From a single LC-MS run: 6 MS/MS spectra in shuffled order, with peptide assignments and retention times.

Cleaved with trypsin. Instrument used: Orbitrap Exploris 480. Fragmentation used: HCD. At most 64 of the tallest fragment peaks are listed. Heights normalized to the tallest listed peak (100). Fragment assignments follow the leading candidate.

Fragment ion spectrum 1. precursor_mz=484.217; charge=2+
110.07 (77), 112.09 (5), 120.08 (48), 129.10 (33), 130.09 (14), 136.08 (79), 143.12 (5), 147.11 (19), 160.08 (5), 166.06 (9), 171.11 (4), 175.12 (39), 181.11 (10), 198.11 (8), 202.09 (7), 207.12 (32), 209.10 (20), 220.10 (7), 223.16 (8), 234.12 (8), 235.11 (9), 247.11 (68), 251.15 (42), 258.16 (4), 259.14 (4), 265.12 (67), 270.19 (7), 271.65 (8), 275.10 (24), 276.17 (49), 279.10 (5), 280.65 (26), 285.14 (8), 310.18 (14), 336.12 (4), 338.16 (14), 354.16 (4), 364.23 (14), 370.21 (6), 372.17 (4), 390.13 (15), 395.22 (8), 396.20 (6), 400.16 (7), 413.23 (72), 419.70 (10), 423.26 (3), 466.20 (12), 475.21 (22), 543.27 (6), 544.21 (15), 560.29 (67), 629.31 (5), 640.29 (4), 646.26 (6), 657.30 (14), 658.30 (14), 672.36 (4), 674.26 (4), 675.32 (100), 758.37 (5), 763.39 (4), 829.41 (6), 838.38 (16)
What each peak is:
ion	m/z
y5	675.32
Imm-Y	136.08
Imm-H	110.07
y3	413.23
y4	560.29
a2	265.12
y2	276.17
Imm-F	120.08
y1	175.12
y4++	280.65
b2-H2O	275.10
precursor-H2O++	475.21
y6	838.38
b3-H2O	390.13
y5++	338.16
y5-NH3	658.30
y6++	419.70
int FH	285.14
y3-H2O	395.22
y4-H2O++	271.65
int DFH	400.16
y3-NH3	396.20
y4-NH3	543.27
Imm-R-NH3	112.09
int YD	279.10
y2-NH3	259.14
b5-H2O	674.26
y2-H2O	258.16
Interpretation: EYDFHTR, 99%
Likely also present: HAYGDIYK (2+, m/z 483.74): y1 147.11, b2 209.10, y2 310.18, b3 372.17, y3 423.26, b5 544.21, b6 657.30, y6 758.37, y7 829.41
RT: 39.6 min

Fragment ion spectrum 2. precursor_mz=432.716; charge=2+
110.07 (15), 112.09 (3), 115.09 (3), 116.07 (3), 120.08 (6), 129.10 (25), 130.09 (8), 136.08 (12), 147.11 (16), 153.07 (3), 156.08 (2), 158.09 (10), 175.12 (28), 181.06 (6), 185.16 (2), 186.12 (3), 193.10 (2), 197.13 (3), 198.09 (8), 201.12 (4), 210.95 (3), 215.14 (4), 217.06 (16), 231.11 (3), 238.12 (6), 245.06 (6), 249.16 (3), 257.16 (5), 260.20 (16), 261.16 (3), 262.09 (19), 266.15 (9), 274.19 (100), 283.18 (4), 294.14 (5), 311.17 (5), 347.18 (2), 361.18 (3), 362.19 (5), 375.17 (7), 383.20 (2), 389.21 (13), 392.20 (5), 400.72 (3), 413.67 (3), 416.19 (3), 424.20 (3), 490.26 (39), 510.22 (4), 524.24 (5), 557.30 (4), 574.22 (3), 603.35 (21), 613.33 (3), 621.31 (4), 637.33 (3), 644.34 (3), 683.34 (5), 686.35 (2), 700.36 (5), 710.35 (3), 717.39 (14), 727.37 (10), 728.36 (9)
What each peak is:
ion	m/z
y2	274.19
y4	490.26
y1	175.12
y5	603.35
b2	262.09
y6	717.39
y3	389.21
y1-NH3	158.09
b2-CH4SO	198.09
b3	375.17
b2-NH3	245.06
y6-NH3	700.36
y2-NH3	257.16
b3-CH4SO	311.17
int IT	215.14
Imm-R-NH3	112.09
int IT-H2O	197.13
precursor-NH3++	424.20
precursor-CH4SO++	400.72
b5-NH3	574.22
a3	347.18
Interpretation: M[Oxidation]NITDVR, 99%
RT: 41.1 min

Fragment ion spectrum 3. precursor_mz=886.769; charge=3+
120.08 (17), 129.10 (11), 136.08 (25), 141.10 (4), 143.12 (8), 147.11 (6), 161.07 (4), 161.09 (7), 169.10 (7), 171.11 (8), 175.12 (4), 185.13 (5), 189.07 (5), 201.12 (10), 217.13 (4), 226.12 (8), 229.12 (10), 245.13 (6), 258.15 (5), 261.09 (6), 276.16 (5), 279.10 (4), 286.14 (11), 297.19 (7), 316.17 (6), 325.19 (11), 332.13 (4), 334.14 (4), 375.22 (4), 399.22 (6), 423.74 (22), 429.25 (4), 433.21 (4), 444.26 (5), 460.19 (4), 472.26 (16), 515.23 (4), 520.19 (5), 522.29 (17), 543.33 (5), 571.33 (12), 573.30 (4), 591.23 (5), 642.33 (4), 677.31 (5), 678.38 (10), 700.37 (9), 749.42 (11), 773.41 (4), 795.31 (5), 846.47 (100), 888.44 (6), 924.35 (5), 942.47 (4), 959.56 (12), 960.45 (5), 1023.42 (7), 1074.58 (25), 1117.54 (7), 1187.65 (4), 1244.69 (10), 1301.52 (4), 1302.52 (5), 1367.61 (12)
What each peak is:
ion	m/z
y8	846.47
y10	1074.58
Imm-Y	136.08
y8++	423.74
Imm-F	120.08
y4	522.29
int PAGVF	472.26
int PAGVFV	571.33
y9	959.56
int DLG	286.14
int PAGV	325.19
y1-H2O	129.10
y7	749.42
y6	678.38
int EV-CO	201.12
int EV	229.12
y12	1244.69
int PAG	226.12
int LG-CO	143.12
int LG	171.11
b10	1023.42
int PA	169.10
int DLGI	399.22
int ME	261.09
y1	147.11
b9	924.35
b6	591.23
b8	795.31
y2-H2O	258.15
b5	520.19
b2	189.07
b12 iso1	1302.52
y2	276.16
y3	375.22
int MEA	332.13
int YD	279.10
b12	1301.52
int GFE	334.14
int PA-CO	141.10
int GFEV	433.21
a2	161.07
Interpretation: GMMEAAGFEVYDLGIDIPAGVFVEK, 99%
RT: 77.8 min

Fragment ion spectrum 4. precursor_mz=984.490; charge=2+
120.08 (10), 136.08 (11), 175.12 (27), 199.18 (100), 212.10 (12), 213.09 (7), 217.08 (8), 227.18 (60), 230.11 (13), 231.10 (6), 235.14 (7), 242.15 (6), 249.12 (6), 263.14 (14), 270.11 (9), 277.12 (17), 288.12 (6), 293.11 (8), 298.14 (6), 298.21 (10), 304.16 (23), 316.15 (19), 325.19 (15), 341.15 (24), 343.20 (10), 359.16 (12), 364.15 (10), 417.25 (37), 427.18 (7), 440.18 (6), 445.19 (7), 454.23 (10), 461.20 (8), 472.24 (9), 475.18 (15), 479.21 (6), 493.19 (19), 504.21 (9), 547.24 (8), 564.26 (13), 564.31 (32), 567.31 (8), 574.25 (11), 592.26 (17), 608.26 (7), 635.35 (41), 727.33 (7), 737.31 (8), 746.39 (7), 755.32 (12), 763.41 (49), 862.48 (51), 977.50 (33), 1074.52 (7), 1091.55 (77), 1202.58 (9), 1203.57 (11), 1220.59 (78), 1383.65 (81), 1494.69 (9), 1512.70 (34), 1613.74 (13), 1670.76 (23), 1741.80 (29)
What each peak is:
ion	m/z
a2	199.18
y11	1383.65
y10	1220.59
y9	1091.55
b2	227.18
y7	862.48
y6	763.41
y5	635.35
y3	417.25
y12	1512.70
y8	977.50
y4	564.31
y15	1741.80
y1	175.12
y2	304.16
y14	1670.76
y13	1613.74
int AGT	230.11
int AGT-H2O	212.10
int AGTE	359.16
Imm-Y	136.08
y10-NH3	1203.57
Imm-F	120.08
int IAGT	343.20
b3	298.21
int GTE-H2O	270.11
y10-H2O	1202.58
y12-H2O	1494.69
b6-H2O	567.31
int EY	293.11
y9-NH3	1074.52
int TE-H2O	213.09
int TE	231.10
int GTE	288.12
int IAG	242.15
Interpretation: LIAGTEYENDVQAFIER, 99%
RT: 67.5 min

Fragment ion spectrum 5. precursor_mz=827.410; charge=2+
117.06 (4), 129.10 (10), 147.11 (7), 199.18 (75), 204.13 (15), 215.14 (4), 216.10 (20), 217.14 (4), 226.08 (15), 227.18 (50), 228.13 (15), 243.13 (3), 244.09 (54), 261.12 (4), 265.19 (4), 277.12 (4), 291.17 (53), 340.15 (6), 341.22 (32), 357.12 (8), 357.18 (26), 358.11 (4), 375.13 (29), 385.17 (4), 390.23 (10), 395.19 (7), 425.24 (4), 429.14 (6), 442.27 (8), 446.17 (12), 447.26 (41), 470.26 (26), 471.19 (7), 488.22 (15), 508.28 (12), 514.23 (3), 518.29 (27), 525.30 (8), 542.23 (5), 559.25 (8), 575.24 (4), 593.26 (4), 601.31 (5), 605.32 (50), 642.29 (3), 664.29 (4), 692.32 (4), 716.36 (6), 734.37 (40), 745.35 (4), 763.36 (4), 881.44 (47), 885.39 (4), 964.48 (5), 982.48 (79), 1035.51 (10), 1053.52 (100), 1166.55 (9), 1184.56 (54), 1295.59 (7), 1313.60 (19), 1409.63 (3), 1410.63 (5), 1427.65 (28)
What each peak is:
ion	m/z
y11	1053.52
y10	982.48
a2	199.18
int NE	244.09
y12	1184.56
y3	291.17
y7	605.32
b2	227.18
y9	881.44
y5	447.26
y8	734.37
b3	341.22
int NEM	375.13
y14	1427.65
y6	518.29
b4	470.26
int LNE	357.18
int SAG	216.10
y13	1313.60
int NE-H2O	226.08
int LN	228.13
y2	204.13
int LNEM	488.22
int NEMA	446.17
y4	390.23
y11-H2O	1035.51
y1-H2O	129.10
y12-H2O	1166.55
a4	442.27
int NEM-H2O	357.12
y1	147.11
y13-H2O	1295.59
y8-H2O	716.36
y10-H2O	964.48
b5	601.31
y14-NH3	1410.63
int FE	277.12
y14-H2O	1409.63
Interpretation: ILNEMATFESAGVSGK, 99%
RT: 59.8 min

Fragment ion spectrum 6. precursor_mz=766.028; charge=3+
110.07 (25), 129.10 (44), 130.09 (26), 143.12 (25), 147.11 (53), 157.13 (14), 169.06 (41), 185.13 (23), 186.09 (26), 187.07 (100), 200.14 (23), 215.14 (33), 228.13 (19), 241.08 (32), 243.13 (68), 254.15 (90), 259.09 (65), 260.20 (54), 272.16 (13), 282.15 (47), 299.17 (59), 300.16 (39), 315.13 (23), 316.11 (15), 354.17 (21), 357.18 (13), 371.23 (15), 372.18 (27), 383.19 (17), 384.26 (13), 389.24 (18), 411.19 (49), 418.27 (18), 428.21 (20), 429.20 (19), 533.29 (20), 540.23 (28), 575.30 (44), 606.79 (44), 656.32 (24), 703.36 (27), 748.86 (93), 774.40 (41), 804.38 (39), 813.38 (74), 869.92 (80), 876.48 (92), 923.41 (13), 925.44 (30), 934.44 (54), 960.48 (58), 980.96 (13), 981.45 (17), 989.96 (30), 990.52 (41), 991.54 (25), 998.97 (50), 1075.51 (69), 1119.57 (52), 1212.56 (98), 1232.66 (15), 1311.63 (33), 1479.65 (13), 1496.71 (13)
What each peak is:
ion	m/z
b2	187.07
y10	1212.56
y13++	748.86
y15++	869.92
y14++	813.38
y9	1075.51
int IE	243.13
int EE	259.09
y8	960.48
y2	260.20
y16++	934.44
y1	147.11
y17++	998.97
b4-H2O	411.19
b3-H2O	282.15
y10++	606.79
y1-H2O	129.10
y5	575.30
y7	774.40
b2-H2O	169.06
b3	300.16
y14-H2O++	804.38
y11	1311.63
int IE-CO	215.14
int EE-H2O	241.08
y16-H2O++	925.44
y17-H2O++	989.96
b5-H2O	540.23
y6	703.36
int IEE	372.18
y1-NH3	130.09
int GQ	186.09
Imm-H	110.07
y11++	656.32
int QV-CO	200.14
int EGQ	315.13
int IEE-H2O	354.17
int LEGQ	428.21
int QV	228.13
b4	429.20
y3	389.24
y3-H2O	371.23
int GEE	316.11
a3	272.16
y13	1496.71
Interpretation: EGIEELEGQVHDWAQGEELK, 99%
Likely also present: LANLENPFVDGTIK (2+, m/z 765.91): b2 185.13, b3 299.17, y4 418.27, y5 533.29, y8 876.48, y9 990.52, y10 1119.57, y11 1232.66
RT: 65.0 min